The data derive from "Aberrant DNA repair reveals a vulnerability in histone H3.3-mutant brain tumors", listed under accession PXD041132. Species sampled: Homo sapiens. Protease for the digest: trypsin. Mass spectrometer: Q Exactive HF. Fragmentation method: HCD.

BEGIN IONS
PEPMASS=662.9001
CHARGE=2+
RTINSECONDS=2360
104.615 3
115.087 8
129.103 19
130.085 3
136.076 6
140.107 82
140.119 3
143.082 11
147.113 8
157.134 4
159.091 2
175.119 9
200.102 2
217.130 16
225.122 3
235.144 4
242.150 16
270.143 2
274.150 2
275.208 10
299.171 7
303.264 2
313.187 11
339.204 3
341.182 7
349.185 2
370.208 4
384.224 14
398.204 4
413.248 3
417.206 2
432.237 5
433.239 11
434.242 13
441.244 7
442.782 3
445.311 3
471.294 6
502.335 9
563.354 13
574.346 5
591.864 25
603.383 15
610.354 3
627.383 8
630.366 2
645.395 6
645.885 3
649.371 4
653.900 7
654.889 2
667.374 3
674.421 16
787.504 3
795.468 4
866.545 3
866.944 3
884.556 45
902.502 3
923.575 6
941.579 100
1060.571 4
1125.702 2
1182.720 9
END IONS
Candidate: AAGK(prop)GPLATGGIKK
Estimated probability: 90%
Runners-up: nothing close
Modifications: propionylation on K4
Monoisotopic mass: 1323.7874 Da
Precursor mass error: -1.3 ppm
Matched intensity: 65%
Bond coverage: 12 of 13
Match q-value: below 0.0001
Taxon: Homo sapiens
Precursor neutral mass: 1323.786 Da
Stretches of unproven order: G11-I12
Matched peaks: 115.087 = a2, 129.103 = y1-H2O, 130.085 = y1-NH3, 143.082 = b2, 147.113 = y1, 200.102 = b3, 242.150 = GK(prop) internal, 275.208 = y2, 299.171 = GK(prop)G internal, 313.187 = AGK(prop) internal, 339.204 = K(prop)GP internal, 370.208 = AGK(prop)G internal, 384.224 = b4, 413.248 = a5, 432.237 = b10-NH3^2, 441.244 = b5, 442.782 = y9^2, 445.311 = y4, 471.294 = y10^2, 502.335 = y5, 563.354 = y11^2, 591.864 = y12^2, 603.383 = y6, 627.383 = y13^2, 653.900 = p-H2O^2, 674.421 = y7, 787.504 = y8, 866.545 = y9-H2O, 884.556 = y9, 923.575 = y10-H2O, 941.579 = y10, 1125.702 = y11, 1182.720 = y12